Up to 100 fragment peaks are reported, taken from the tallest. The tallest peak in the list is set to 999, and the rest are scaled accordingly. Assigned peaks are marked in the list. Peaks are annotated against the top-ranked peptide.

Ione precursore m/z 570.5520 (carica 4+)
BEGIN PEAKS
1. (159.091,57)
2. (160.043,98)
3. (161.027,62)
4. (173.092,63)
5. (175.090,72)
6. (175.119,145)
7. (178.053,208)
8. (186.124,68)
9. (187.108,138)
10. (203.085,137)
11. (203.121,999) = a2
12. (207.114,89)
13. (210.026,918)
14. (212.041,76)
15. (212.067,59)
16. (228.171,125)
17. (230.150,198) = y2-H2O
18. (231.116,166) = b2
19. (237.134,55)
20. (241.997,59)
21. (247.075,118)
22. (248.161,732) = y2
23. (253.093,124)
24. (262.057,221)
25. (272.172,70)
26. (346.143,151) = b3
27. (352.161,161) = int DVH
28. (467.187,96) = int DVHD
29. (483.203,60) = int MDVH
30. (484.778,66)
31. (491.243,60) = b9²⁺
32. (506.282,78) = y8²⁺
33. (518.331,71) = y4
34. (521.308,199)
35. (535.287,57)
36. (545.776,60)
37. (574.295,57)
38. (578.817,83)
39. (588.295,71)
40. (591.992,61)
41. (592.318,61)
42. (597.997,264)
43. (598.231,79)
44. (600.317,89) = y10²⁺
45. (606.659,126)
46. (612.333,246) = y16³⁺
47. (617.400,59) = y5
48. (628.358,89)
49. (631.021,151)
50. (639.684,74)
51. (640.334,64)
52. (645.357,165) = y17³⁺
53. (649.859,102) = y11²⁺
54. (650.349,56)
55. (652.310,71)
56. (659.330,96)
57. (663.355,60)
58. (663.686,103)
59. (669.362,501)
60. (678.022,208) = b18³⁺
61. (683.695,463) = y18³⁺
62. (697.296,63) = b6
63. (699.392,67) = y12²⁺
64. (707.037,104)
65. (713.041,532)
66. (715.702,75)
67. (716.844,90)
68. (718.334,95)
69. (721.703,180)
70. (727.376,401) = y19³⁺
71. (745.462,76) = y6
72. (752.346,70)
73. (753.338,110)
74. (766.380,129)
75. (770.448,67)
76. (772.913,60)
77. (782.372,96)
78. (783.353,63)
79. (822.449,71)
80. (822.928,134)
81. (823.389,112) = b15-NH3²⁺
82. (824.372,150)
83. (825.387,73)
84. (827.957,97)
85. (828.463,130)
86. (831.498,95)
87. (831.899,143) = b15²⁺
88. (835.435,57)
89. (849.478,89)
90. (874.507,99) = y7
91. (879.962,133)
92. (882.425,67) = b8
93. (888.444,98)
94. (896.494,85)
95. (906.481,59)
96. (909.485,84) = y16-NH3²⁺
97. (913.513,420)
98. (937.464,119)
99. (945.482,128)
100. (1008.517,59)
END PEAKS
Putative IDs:
1. VMDVHDGKVVSTHEQVLR[+0.9840]TK, 0.85
2. something unlisted, 0.15
Calculated monoisotopic mass: 2278.1740 Da | Backbone bonds with an ion: 14 of 19 | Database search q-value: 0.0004 | Protein match: Keratin, type I cytoskeletal 14 (KRT14, P02533)

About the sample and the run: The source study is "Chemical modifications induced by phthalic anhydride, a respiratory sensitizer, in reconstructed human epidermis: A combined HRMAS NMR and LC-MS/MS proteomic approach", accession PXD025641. Biological source: Homo sapiens. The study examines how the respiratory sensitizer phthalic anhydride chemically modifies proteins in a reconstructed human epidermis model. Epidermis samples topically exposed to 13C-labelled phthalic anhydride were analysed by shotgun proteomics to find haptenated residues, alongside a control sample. Sample details: material: reconstructed human epidermis. Proteolysis: trypsin. What were the spectra measured on? Q Exactive HF.